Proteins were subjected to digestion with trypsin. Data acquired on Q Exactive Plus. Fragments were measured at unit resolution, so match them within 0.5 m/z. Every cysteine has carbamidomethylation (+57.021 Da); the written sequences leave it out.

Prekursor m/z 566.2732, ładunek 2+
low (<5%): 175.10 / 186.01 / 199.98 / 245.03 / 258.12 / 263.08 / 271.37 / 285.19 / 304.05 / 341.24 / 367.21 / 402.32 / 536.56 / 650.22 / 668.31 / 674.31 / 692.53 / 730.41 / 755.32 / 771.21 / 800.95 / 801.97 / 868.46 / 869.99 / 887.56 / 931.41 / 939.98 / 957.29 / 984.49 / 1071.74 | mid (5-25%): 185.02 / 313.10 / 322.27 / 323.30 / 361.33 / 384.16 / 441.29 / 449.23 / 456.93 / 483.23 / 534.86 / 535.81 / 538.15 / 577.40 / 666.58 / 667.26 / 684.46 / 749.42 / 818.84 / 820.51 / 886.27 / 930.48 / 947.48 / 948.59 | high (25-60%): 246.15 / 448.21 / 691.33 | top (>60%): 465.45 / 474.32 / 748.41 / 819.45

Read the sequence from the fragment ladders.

Given a precursor m/z of 566.2732 and a charge of 2+, the neutral mass equals 1130.532 Da.

y-ion series, C-terminus onward, starting at 19.018 (water plus a proton):
y1 175.10: +156.08 = R
y2 246.15: +71.05 = A
y3 361.33: +115.18 = D
y4 448.21: +86.88 = S
y5 577.40: +129.19 = E
y6 691.33: +113.93 = N
y7 748.41: +57.08 = G
y8 819.45: +71.04 = A
y9 947.48: +128.03 = K/Q
What is left from the last y ion to MH+: 184.06 = a gap that fits A + L/I, or P + S (order open)

b ladder (N-terminus first), start = proton (1.007):
b2 185.02: +184.01 = a gap that fits A + L/I, or P + S (order open)
b3 313.10: +128.08 = K/Q
b4 384.16: +71.06 = A
b5 441.29: +57.13 = G
b7 684.46: +243.17 = a gap that fits D + K/Q, or E + N, or G + W, or R + S (order open)
b9 886.27: +201.81 = a gap that fits A + M, or D + S, or T + T (order open)
What remains between the final b ion and the whole peptide (MH+, less water)? 227.26 = a gap that fits A + R, or K/Q + V, or L/I + N (order open)

The steps fix [184.01](K/Q)AGNESDAR, where a mass stands for residues that they leave open.

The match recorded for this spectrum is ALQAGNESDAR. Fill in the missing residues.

184.01 Da is AL, whose residues add up to 184.121.
Whole peptide: calculated 1130.532 Da, measured 1130.532.

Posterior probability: 99%
Labelled peaks: [(175.10, "y1"), (246.15, "y2"), (361.33, "y3"), (448.21, "y4"), (577.40, "y5"), (691.33, "y6"), (748.41, "y7"), (819.45, "y8"), (947.48, "y9"), (474.32, "y9++"), (185.02, "b2"), (313.10, "b3"), (384.16, "b4"), (441.29, "b5"), (684.46, "b7"), (886.27, "b9"), (730.41, "y7-H2O"), (930.48, "y9-NH3"), (465.45, "y9-H2O++"), (367.21, "b4-NH3"), (538.15, "b6-NH3"), (667.26, "b7-NH3"), (868.46, "b9-H2O"), (449.23, "y4 13C"), (668.31, "b7-NH3 13C"), (692.53, "y6 13C"), (749.42, "y7 13C"), (820.51, "y8 13C"), (931.41, "y9-NH3 13C"), (948.59, "y9 13C")]